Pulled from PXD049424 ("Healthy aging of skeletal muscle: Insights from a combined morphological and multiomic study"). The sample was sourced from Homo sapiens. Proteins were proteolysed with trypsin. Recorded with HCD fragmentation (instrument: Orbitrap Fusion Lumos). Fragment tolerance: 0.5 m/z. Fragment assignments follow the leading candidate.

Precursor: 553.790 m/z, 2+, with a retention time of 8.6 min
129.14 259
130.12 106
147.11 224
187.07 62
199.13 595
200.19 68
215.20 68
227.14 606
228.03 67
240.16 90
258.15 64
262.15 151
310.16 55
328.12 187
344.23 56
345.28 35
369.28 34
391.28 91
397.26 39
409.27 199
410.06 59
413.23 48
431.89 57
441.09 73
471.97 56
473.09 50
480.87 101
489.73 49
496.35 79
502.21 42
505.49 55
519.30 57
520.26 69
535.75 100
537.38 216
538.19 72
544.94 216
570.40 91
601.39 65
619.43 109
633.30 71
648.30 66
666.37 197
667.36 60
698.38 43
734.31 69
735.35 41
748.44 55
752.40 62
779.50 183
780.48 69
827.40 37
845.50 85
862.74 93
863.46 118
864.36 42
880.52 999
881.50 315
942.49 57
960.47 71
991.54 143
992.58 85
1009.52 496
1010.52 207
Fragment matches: 129.14 [y1-H2O] | 147.11 [y1] | 199.13 [a2] | 227.14 [b2] | 262.15 [y2] | 310.16 [b3-H2O] | 328.12 [b3] | 391.28 [y3-H2O] | 409.27 [y3] | 413.23 [a4] | 480.87 [b8++] | 505.49 [y8++] | 519.30 [y4-H2O] | 520.26 [y4-NH3] | 537.38 [y4] | 538.19 [y4 isotope] | 544.94 [p-H2O++] | 570.40 [b5] | 648.30 [y5-H2O] | 666.37 [y5] | 667.36 [y5 isotope] | 698.38 [b6] | 779.50 [y6] | 780.48 [y6 isotope] | 827.40 [b7-H2O] | 845.50 [b7] | 863.46 [y7-NH3] | 864.36 [y7-NH3 isotope] | 880.52 [y7] | 881.50 [y7 isotope] | 942.49 [b8-H2O] | 960.47 [b8] | 991.54 [y8-H2O] | 992.58 [y8-H2O isotope] | 1009.52 [y8] | 1010.52 [y8 isotope]
Ranking:
1. PETLEKFDK	0.99
Modified residues: none
Intensity explained: 78%
Measured neutral mass: 1105.565 Da
Termini: one end was not made by the enzyme
Order not shown by the fragments: none